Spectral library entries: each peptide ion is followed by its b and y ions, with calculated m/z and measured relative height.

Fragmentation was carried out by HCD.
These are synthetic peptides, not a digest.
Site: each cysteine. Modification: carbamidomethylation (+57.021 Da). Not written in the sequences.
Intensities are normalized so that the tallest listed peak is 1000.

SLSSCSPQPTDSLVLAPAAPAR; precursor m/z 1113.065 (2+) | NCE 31
<pre>
582.336=1000 <y(6)>
1378.769=900 <y(14)>
1603.880=440 <y(16)>
653.373=390 <y(7)>
766.457=320 <y(8)>
343.209=220 <y(3)>
1065.641=200 <y(11)>
865.525=180 <y(9)>
1690.912=100 <y(17)>
414.246=70 <y(4)>
802.444=70 <y(16)(2+)>
1180.668=70 <y(12)>
201.123=60 <b(2)>
847.361=60 <b(8)>
978.609=40 <y(10)>
175.119=30 <y(1)>
1281.716=30 <y(13)>
1506.828=30 <y(15)>
288.155=20 <b(3)>
622.250=20 <b(6)>
689.888=20 <y(14)(2+)>
</pre>

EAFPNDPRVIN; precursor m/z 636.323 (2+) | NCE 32
<pre>
598.367=1000 <y(5)>
924.490=779 <y(8)>
462.749=493 <y(8)(2+)>
201.087=325 <b(2)>
827.437=273 <y(7)>
713.394=195 <y(6)>
536.283=130 <y(9)(2+)>
501.314=39 <y(4)>
1071.558=39 <y(9)>
299.687=26 <y(5)(2+)>
348.155=26 <b(3)>
</pre>

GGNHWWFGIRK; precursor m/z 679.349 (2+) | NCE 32
<pre>
806.467=1000 <y(6)>
992.547=770 <y(7)>
366.152=460 <b(4)>
620.388=410 <y(5)>
552.231=310 <b(5)>
565.306=310 <y(8)(2+)>
473.319=250 <y(4)>
606.297=160 <b(10)(2+)>
303.214=90 <y(2)>
738.311=90 <b(6)>
147.113=80 <y(1)>
650.839=70 <y(10)(2+)>
885.379=60 <b(7)>
1129.605=60 <y(8)>
622.328=50 <y(9)(2+)>
416.298=30 <y(3)>
1055.485=30 <b(9)>
496.777=20 <y(7)(2+)>
942.401=20 <b(8)>
</pre>